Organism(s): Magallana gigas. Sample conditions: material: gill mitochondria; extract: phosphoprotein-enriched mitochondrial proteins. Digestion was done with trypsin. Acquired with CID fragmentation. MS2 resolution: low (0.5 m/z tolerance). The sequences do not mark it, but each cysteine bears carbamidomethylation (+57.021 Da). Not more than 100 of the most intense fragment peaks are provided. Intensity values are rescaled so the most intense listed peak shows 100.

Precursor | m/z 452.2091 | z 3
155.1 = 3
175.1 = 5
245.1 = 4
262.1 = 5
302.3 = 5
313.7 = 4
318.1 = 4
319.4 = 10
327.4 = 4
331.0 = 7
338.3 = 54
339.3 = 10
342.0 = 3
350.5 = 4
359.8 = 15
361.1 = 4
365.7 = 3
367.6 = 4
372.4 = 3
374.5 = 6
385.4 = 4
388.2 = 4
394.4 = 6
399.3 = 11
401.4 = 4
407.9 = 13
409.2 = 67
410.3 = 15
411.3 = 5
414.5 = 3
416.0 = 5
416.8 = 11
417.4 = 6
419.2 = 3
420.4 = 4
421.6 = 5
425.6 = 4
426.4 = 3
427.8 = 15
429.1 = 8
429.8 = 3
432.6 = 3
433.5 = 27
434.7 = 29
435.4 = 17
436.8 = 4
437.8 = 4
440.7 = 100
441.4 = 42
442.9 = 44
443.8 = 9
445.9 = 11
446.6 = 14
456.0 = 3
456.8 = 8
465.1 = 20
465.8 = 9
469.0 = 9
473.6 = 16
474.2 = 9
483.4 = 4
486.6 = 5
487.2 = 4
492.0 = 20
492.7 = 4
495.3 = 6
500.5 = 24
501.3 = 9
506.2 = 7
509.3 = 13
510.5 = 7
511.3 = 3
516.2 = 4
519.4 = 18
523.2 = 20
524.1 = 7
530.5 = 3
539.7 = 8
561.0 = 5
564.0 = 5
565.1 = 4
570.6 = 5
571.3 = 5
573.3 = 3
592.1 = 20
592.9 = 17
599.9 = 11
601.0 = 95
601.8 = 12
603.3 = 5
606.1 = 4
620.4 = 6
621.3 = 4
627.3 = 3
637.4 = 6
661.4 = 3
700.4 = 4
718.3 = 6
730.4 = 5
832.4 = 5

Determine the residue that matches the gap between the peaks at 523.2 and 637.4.
Delta = 114.2; match: asparagine (N) (residue mass 114.0).

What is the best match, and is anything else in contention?
GPYREDNNAYR [0.99]

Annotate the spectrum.
y_1	175.1
y_2	338.3
y_3	409.2
y_4	523.2
y_5	637.4
y_5^2+	319.4
y_7^2+	441.4
y_8^2+	519.4
y_9^2+	601.0
y_10^3+	433.5
b_2	155.1
b_3	318.1
b_4	474.2
b_5	603.3
b_6	718.3
b_6^2+	359.8
b_7	832.4
b_7^2+	416.8
b_8^2+	473.6
b_9^2+	509.3
parent-18^3+	446.6
y_3 isotope	410.3
y_4 isotope	524.1

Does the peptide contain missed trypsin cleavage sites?
1 found, after R4.

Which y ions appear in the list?
y1, y2, y3, y4, y5, y7, y8, y9 and y10.

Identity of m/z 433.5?
Peak m/z 433.5 -> y_10^3+: the last 10 residues (PYREDNNAYR), charge 3+.